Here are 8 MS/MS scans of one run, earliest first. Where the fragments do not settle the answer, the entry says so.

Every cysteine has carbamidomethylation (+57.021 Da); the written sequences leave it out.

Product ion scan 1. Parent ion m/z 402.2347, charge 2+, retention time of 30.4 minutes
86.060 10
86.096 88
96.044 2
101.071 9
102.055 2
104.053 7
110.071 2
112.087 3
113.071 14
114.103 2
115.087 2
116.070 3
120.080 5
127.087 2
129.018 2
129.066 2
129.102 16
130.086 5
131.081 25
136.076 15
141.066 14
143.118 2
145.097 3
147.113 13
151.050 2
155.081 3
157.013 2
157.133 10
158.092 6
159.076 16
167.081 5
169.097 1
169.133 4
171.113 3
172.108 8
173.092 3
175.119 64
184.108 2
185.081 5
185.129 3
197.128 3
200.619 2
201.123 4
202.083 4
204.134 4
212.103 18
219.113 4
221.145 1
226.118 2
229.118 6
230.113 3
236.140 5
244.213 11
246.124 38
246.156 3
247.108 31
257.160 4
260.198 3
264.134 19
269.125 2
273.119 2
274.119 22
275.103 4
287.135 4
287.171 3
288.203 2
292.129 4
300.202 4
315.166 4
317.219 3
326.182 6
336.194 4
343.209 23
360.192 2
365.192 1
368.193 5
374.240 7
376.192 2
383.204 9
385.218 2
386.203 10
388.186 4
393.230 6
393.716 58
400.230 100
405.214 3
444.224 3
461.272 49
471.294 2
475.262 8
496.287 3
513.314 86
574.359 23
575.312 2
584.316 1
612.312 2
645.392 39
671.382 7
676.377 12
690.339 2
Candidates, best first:
1) GTAISGGLK [firm]
Calculated mass: 802.4549 Da
Mass error: -0.0 ppm
Explained intensity: 31%
Backbone bonds with an ion: 7 of 8
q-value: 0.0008
Explained peaks: 147.113: y1, 260.198: y2, 317.219: y3, 374.240: y4, 461.272: y5, 574.359: y6, 645.392: y7, 159.076: b2, 230.113: b3, 129.102: y1-H2O, 130.086: y1-NH3, 141.066: b2-H2O, 212.103: b3-H2O, 131.081: a2, 393.230: prec-H2O++, 202.083: int. SGG, 315.166: int. ISGG, 86.096: Imm-L/I
Probable second peptide in the scan: QYLGPAR/2 at m/z 402.72, with 175.119: y1, 246.156: y2, 292.129: b2, 343.209: y3, 400.230: y4, 405.214: b3, 513.314: y5, 676.377: y6

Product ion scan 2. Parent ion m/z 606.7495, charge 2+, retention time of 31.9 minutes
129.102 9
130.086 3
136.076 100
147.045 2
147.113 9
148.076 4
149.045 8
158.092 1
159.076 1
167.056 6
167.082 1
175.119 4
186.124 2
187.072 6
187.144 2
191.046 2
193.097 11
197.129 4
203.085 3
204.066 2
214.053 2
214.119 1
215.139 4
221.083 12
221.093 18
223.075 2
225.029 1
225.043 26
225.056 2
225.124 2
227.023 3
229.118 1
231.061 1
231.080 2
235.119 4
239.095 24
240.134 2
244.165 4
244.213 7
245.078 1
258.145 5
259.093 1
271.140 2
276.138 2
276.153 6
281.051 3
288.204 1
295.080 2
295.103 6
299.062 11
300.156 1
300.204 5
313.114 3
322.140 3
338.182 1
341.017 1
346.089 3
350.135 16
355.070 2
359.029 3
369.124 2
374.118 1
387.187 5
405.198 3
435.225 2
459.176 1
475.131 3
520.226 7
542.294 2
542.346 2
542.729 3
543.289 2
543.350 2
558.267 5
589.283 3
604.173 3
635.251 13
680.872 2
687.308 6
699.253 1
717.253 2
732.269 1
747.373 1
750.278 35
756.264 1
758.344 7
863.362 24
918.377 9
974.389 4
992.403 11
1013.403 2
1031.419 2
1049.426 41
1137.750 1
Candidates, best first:
1) YGEIDDDEEK [firm]
Calculated mass: 1211.4830 Da
Mass error: +1.2 ppm
Explained intensity: 59%
Backbone bonds with an ion: 9 of 9
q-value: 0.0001
Explained peaks: 147.113: y1, 276.153: y2, 405.198: y3, 520.226: y4, 635.251: y5, 750.278: y6, 863.362: y7, 992.403: y8, 1049.426: y9, 221.093: b2, 350.135: b3, 129.102: y1-H2O, 130.086: y1-NH3, 258.145: y2-H2O, 387.187: y3-H2O, 732.269: y6-H2O, 974.389: y8-H2O, 1031.419: y9-H2O, 193.097: a2, 322.140: a3, 159.076: int. GE-CO, 187.072: int. GE, 229.118: int. ID, 231.061: int. DD, 245.078: int. DE, 259.093: int. EE, 300.156: int. GEI, 346.089: int. DDD, 374.118: int. DEE, 459.176: int. IDDD, 475.131: int. DDDE, 136.076: Imm-Y

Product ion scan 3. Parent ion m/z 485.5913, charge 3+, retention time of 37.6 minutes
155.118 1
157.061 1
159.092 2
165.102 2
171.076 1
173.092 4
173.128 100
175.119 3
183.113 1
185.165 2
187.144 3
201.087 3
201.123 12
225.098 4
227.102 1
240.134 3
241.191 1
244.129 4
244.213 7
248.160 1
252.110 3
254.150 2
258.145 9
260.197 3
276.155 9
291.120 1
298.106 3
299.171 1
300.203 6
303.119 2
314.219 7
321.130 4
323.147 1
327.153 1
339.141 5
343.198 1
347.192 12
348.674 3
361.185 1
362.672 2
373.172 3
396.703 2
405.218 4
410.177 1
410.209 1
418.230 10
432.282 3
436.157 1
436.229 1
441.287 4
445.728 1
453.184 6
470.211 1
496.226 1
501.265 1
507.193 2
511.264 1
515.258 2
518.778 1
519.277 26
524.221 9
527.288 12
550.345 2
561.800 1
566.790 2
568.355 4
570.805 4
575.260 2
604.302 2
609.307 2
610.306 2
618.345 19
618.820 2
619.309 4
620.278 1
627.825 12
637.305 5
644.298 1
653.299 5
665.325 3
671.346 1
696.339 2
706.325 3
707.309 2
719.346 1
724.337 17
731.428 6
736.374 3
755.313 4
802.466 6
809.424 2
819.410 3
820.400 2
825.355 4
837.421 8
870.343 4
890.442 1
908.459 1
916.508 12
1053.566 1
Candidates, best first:
1) SINSHNALVTAAEK [firm]
Calculated mass: 1453.7525 Da
Mass error: -0.3 ppm
Explained intensity: 72%
Backbone bonds with an ion: 11 of 13
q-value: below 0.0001
Explained peaks: 276.155: y2, 347.192: y3, 418.230: y4, 519.277: y5, 618.345: y6, 731.428: y7, 802.466: y8, 916.508: y9, 1053.566: y10, 527.288: y10++, 570.805: y11++, 627.825: y12++, 201.123: b2, 653.299: b6, 327.153: b6++, 724.337: b7, 362.672: b7++, 837.421: b8, 258.145: y2-H2O, 501.265: y5-H2O, 518.778: y10-NH3++, 561.800: y11-H2O++, 618.820: y12-H2O++, 619.309: y12-NH3++, 183.113: b2-H2O, 706.325: b7-H2O, 707.309: b7-NH3, 819.410: b8-H2O, 820.400: b8-NH3, 410.209: b8-H2O++, 173.128: a2, 696.339: a7, 809.424: a8, 173.092: int. TA, 201.087: int. AE, 225.098: int. SH, 244.129: int. TAA, 252.110: int. HN, 299.171: int. NAL, 321.130: int. NSH-H2O, 323.147: int. HNA, 339.141: int. NSH, 343.198: int. VTAA, 373.172: int. TAAE, 410.177: int. SHNA, 436.229: int. HNAL, 453.184: int. NSHN

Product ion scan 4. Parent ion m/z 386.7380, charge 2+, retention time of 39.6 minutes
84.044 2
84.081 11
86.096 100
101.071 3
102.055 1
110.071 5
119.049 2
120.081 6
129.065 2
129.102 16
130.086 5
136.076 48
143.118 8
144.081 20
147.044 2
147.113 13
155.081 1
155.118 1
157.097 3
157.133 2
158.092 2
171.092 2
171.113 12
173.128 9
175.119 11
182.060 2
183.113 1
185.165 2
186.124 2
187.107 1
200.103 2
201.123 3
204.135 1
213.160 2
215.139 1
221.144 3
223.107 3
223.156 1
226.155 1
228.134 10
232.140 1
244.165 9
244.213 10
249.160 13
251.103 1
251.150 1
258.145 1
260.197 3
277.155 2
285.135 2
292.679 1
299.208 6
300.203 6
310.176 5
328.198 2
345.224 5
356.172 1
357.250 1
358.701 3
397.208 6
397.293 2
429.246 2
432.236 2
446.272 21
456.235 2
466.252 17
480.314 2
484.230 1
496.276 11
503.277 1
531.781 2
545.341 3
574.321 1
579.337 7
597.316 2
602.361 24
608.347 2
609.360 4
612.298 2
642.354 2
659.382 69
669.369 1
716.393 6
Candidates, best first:
1) LGGVTGLR [firm]
Calculated mass: 771.4603 Da
Mass error: +1.5 ppm
Explained intensity: 52%
Backbone bonds with an ion: 6 of 7
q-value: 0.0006
Explained peaks: 175.119: y1, 345.224: y3, 446.272: y4, 545.341: y5, 602.361: y6, 659.382: y7, 171.113: b2, 228.134: b3, 158.092: y1-NH3, 328.198: y3-NH3, 429.246: y4-NH3, 292.679: y6-H2O++, 642.354: y7-NH3, 143.118: a2, 129.102: int. GV-CO, 157.097: int. GV, 173.128: int. VT-CO, 183.113: int. VT-H2O, 201.123: int. VT, 258.145: int. GVT, 86.096: Imm-L/I

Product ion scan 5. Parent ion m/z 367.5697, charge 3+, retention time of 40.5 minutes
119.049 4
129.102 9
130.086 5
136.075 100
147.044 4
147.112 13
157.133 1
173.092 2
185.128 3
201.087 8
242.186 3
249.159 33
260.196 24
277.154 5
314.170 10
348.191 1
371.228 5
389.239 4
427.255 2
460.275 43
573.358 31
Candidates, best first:
1) IILQHLHVK [tentative]
2) IEAIRKEIK picked at isotope +1 [speculative]
Different peptides fit this precursor.
Explained peaks (best match): 147.112: y1, 129.102: y1-H2O, 130.086: y1-NH3

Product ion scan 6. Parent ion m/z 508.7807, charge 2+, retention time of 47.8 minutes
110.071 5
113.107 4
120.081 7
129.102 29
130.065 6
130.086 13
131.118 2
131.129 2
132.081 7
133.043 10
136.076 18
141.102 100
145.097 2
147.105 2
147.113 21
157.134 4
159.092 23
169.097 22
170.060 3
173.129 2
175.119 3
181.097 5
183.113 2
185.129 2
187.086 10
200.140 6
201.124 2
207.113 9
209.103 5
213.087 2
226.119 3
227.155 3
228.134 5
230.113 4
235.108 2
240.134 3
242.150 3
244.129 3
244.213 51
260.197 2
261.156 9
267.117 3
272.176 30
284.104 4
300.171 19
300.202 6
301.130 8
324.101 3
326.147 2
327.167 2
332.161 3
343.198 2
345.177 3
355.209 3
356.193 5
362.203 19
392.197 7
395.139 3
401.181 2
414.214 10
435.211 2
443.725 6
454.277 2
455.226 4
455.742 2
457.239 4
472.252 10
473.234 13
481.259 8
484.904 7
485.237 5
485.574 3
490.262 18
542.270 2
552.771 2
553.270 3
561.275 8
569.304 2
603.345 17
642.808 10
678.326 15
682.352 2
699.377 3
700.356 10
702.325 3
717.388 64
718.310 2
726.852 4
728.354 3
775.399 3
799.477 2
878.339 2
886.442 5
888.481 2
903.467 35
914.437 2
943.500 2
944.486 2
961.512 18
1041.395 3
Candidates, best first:
1) IWNIQTNK [firm]
Calculated mass: 1015.5451 Da
Mass error: +1.7 ppm
Explained intensity: 43%
Backbone bonds with an ion: 7 of 7
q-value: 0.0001
Explained peaks: 147.113: y1, 261.156: y2, 362.203: y3, 490.262: y4, 603.345: y5, 717.388: y6, 903.467: y7, 300.171: b2, 414.214: b3, 129.102: y1-H2O, 130.086: y1-NH3, 244.129: y2-NH3, 345.177: y3-NH3, 472.252: y4-H2O, 473.234: y4-NH3, 699.377: y6-H2O, 700.356: y6-NH3, 886.442: y7-NH3, 443.725: y7-NH3++, 272.176: a2, 343.198: int. IQT, 356.193: int. NIQ, 457.239: int. NIQT, 542.270: int. WNIQ, 159.092: Imm-W

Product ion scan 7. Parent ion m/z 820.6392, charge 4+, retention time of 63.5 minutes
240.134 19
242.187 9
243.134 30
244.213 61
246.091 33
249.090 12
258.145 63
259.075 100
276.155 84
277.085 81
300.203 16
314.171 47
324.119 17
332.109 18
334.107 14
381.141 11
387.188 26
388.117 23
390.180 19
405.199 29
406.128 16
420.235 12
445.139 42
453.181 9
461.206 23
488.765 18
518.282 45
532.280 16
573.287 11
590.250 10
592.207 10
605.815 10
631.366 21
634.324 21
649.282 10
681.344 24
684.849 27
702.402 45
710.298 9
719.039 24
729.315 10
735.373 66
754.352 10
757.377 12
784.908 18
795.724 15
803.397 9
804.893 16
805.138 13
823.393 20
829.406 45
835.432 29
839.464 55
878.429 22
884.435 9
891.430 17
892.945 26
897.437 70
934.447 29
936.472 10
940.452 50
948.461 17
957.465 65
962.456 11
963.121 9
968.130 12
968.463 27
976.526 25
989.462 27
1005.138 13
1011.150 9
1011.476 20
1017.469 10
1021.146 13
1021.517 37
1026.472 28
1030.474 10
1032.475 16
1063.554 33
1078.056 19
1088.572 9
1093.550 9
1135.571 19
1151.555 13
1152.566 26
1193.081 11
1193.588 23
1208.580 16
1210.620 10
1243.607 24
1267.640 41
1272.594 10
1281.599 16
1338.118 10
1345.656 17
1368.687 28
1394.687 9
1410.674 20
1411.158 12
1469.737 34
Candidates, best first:
1) ALEM(ox)EGFTDDLKEDTVTTGFSHHAILEEK [firm]
Calculated mass: 3278.5289 Da
Mass error: -0.4 ppm
Explained intensity: 71%
Backbone bonds with an ion: 26 of 28
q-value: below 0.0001
Explained peaks: 276.155: y2, 405.199: y3, 518.282: y4, 631.366: y5, 702.402: y6, 839.464: y7, 420.235: y7++, 976.526: y8, 488.765: y8++, 1063.554: y9, 532.280: y9++, 1210.620: y10, 605.815: y10++, 1267.640: y11, 634.324: y11++, 1368.687: y12, 684.849: y12++, 1469.737: y13, 735.373: y13++, 784.908: y14++, 835.432: y15++, 892.945: y16++, 957.465: y17++, 1021.517: y18++, 681.344: y18+++, 1078.056: y19++, 719.039: y19+++, 1135.571: y20++, 757.377: y20+++, 1193.081: y21++, 795.724: y21+++, 1243.607: y22++, 829.406: y22+++, 878.429: y23+++, 1345.656: y24++, 897.437: y24+++, 940.452: y25+++, 989.462: y26+++, 1032.475: y27+++, 314.171: b3, 461.206: b4, 590.250: b5, 258.145: y2-H2O, 387.188: y3-H2O, 1193.588: y10-NH3, 884.435: y16-NH3++, 948.461: y17-H2O++, 242.187: int. LK, 243.134: int. LE, 249.090: int. EM(ox)-CO, 259.075: int. EM(ox)-H2O, 277.085: int. EM(ox), 332.109: int. TDD, 334.107: int. M(ox)EG, 388.117: int. EM(ox)E-H2O, 406.128: int. EM(ox)E

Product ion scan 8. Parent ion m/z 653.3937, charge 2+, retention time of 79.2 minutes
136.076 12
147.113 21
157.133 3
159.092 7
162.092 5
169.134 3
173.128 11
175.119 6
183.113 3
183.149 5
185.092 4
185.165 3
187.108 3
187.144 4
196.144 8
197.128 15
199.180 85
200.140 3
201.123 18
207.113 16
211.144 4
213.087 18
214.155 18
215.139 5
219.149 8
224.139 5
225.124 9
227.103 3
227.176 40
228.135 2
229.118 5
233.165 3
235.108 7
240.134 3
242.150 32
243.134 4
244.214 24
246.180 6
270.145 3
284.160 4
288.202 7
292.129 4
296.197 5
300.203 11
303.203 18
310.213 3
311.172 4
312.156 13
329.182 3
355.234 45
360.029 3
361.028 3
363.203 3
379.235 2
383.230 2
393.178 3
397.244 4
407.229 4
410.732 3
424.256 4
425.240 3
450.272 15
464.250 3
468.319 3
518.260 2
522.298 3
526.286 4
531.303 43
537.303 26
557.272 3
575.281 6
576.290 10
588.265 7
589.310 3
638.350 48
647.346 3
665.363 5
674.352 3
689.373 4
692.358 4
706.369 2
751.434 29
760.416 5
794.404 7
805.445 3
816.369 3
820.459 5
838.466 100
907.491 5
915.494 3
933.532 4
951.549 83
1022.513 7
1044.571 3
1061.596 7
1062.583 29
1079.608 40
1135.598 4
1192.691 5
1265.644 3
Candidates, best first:
1) LLQLSLTSFGVK [firm]
Calculated mass: 1304.7704 Da
Mass error: +1.9 ppm
Explained intensity: 71%
Backbone bonds with an ion: 11 of 11
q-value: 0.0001
Explained peaks: 147.113: y1, 246.180: y2, 303.203: y3, 450.272: y4, 537.303: y5, 638.350: y6, 751.434: y7, 838.466: y8, 951.549: y9, 1079.608: y10, 1192.691: y11, 227.176: b2, 355.234: b3, 468.319: b4, 820.459: y8-H2O, 410.732: y8-H2O++, 933.532: y9-H2O, 1061.596: y10-H2O, 1062.583: y10-NH3, 531.303: y10-H2O++, 199.180: a2, 173.128: int. LS-CO, 183.113: int. LS-H2O, 187.144: int. LT-CO, 197.128: int. LT-H2O, 201.123: int. LS, 207.113: int. SF-CO, 214.155: int. LQ-CO, 215.139: int. LT, 235.108: int. SF, 242.150: int. LQ, 292.129: int. SFG, 311.172: int. QLS-H2O, 329.182: int. QLS, 393.178: int. TSFG

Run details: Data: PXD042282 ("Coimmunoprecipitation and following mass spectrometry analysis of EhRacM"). The analysed material came from Entamoeba histolytica HM-1:IMSS. Recorded for this sample: strain: HM-1:IMSS; material: trophozoites; genotype: empty vector (pEhEx-HA mock); treatment: DSP crosslinking; medium: BIS medium; extract: anti-HA co-immunoprecipitation eluate. The proteins had been digested by trypsin. The spectra were recorded on Orbitrap Fusion Lumos.